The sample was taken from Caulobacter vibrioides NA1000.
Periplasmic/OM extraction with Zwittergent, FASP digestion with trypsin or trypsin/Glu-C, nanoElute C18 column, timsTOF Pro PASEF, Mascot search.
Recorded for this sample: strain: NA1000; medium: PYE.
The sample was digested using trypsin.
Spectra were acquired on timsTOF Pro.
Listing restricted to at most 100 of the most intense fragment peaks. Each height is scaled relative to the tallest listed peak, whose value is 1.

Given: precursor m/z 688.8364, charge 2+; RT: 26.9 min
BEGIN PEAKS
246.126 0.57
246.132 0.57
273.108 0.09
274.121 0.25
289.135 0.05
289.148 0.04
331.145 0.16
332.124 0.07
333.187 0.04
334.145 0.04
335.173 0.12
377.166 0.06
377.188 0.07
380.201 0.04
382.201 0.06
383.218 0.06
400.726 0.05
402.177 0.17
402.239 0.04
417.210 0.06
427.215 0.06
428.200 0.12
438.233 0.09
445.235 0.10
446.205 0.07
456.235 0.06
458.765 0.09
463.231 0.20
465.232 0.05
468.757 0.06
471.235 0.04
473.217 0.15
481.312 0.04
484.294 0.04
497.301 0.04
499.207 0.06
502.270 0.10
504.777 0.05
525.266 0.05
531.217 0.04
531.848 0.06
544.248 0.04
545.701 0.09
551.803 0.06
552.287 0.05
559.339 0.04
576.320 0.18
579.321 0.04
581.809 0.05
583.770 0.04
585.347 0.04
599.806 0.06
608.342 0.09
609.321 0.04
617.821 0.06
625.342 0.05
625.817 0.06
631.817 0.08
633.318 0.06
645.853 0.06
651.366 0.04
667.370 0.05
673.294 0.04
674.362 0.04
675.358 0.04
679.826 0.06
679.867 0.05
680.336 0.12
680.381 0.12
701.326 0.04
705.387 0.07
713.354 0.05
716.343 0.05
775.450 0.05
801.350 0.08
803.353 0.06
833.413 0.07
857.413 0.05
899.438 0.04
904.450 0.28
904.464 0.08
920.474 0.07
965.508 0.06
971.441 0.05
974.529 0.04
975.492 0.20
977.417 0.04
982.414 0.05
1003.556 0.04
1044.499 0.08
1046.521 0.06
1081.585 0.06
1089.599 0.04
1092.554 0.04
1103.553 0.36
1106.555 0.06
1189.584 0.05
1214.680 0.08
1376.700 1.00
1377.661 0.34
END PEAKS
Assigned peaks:
* 335.173 = y3
* 463.231 = y4
* 576.320 = y5
* 833.413 = y7
* 417.210 = y7^2
* 904.450 = y8
* 975.492 = y9
* 1046.521 = y10
* 1103.553 = y11
* 552.287 = y11^2
* 274.121 = b2
* 331.145 = b3
* 402.177 = b4
* 473.217 = b5
* 544.248 = b6
* 673.294 = b7
* 801.350 = b8
* 446.205 = y4-NH3
* 599.806 = y12-H2O^2
* 246.126 = a2
* 679.826 = parent-H2O^2
Likeliest peptide: C(+57.02)IGAAAEQIQMGK [firm, 99%]
Modified residues: carbamidomethylation on C1; Calculated mass: 1375.6588 Da; Precursor error: -0.4 ppm; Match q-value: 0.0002; Protein's organism: Caulobacter vibrioides; Neutral mass: 1375.658 Da